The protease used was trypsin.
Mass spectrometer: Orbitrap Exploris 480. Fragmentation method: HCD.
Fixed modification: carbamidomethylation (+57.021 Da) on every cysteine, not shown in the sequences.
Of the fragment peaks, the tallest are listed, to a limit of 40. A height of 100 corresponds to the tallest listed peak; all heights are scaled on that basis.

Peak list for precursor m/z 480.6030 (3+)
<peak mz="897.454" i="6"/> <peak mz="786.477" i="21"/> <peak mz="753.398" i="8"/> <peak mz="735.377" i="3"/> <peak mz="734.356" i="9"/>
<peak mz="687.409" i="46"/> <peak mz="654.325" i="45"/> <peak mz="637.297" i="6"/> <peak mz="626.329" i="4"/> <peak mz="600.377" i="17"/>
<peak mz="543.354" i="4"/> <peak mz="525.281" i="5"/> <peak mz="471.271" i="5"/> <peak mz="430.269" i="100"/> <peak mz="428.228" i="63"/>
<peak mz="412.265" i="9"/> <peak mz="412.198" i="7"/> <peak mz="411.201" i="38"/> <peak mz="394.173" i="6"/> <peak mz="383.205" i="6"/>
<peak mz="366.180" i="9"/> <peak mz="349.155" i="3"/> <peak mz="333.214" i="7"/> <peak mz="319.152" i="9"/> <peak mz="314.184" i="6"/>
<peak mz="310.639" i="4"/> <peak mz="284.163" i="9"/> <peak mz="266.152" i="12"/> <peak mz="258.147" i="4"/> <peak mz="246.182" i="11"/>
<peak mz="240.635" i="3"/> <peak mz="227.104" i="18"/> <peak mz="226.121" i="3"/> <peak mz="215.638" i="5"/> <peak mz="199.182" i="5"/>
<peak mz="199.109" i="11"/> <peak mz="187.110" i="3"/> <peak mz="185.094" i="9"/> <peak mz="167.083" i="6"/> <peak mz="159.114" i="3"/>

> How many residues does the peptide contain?
It has 14 residues.

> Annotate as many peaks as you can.
y(4) = 430.27, b(4) = 428.23, y(7) = 687.41, b(6) = 654.33, b(4)-NH3 = 411.20, y(8) = 786.48, int(PE) = 227.10, y(6) = 600.38, int(PSV-H2O) = 266.15, int(PE-CO) = 199.11, y(2) = 246.18, int(PS) = 185.09, b(6)-NH3++ = 319.15, int(PSV) = 284.16, b(7) = 753.40, y(3) = 333.21, b(9) = 897.45, int(PS-H2O) = 167.08, b(3) = 314.18, b(6)-NH3 = 637.30, y(4)++ = 215.64, b(5) = 525.28, y(5) = 543.35, int(SGI) = 258.15, a(6) = 626.33, b(7)-H2O = 735.38, int(VS-CO) = 159.11, int(VS) = 187.11

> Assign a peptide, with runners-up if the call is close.
  KGQNPEVSGIPSVK 99%

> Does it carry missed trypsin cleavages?
The count is 1, after K1.

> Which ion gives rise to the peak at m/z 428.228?
mz=428.228; ion=b(4); description=the first 4 residues (KGQN), charge 1+

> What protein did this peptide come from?
Vitellogenin (VG, Q27309), residues 1759 to 1772 (not unique: other genes encoding it, 1).

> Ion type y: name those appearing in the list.
y2, y3, y4, y5, y6, y7 and y8.